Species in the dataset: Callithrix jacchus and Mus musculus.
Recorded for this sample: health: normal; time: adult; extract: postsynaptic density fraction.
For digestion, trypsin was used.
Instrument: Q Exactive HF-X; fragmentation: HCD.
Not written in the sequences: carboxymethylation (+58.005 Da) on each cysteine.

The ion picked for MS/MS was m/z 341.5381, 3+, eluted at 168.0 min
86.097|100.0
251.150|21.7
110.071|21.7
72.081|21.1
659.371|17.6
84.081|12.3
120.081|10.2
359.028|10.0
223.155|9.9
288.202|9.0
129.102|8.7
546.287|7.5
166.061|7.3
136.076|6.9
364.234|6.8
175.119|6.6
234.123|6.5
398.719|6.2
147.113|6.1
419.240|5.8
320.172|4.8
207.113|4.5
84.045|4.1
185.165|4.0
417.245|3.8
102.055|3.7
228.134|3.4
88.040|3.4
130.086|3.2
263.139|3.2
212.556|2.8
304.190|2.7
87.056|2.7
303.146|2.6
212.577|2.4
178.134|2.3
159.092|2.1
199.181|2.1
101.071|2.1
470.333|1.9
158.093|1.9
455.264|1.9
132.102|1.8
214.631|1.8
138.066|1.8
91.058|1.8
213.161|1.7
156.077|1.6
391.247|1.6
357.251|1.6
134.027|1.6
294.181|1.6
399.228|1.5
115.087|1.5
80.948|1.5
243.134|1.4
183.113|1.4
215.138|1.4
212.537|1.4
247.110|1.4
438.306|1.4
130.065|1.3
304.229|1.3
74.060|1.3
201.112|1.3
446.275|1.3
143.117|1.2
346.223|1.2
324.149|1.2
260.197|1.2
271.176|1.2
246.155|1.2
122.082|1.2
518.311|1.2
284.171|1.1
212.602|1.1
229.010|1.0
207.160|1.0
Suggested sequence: LLHIEELR
Estimated confidence: 99%
Other candidates: -
Modified residues: none; Formula: C46H79N13O13; Theoretical neutral mass: 1021.5920 Da; Explained intensity: 55%; Observed mass: 1021.592 Da; Order not shown by the fragments: none
Fragment matches:
84.045 → imm. E-H2O
86.097 → imm. L/I
102.055 → imm. E
110.071 → imm. H
158.093 → y1-NH3
175.119 → y1
199.181 → a2
215.138 → int IE-CO
223.155 → int LH-CO
243.134 → int IE
251.150 → int LH
271.176 → y2-NH3
288.202 → y2
346.223 → b3-H2O
364.234 → b3
398.719 → y6(2+)
417.245 → y3
455.264 → y7(2+)
546.287 → y4
659.371 → y5